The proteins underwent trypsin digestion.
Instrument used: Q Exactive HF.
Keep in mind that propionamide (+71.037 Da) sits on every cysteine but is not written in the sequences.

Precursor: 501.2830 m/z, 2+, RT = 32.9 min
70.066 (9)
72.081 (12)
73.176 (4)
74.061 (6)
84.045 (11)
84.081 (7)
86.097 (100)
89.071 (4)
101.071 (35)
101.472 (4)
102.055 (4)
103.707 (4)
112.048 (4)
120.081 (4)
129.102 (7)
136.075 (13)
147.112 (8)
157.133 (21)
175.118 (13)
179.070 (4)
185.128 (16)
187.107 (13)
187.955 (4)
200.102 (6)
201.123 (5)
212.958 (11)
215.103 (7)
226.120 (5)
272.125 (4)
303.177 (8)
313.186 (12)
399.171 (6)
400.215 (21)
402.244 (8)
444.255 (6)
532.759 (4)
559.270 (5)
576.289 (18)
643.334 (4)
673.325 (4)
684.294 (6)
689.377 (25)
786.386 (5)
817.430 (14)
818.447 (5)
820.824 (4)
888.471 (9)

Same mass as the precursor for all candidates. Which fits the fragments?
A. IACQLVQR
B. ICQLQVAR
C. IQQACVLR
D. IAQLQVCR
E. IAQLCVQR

(E)

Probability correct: 99%
Fragment matches:
175.118,y1 +R
303.177,y2 +Q
402.244,y3 +V
576.289,y4 +C
689.377,y5 +L
817.430,y6 +Q
888.471,y7 +A
185.128,b2 +IA
313.186,b3 +Q
559.270,y4-NH3
157.133,a2
200.102,internal AQ
72.081,imm(V)
84.045,imm(Q-NH3)
86.097,imm(L/I)
101.071,imm(Q)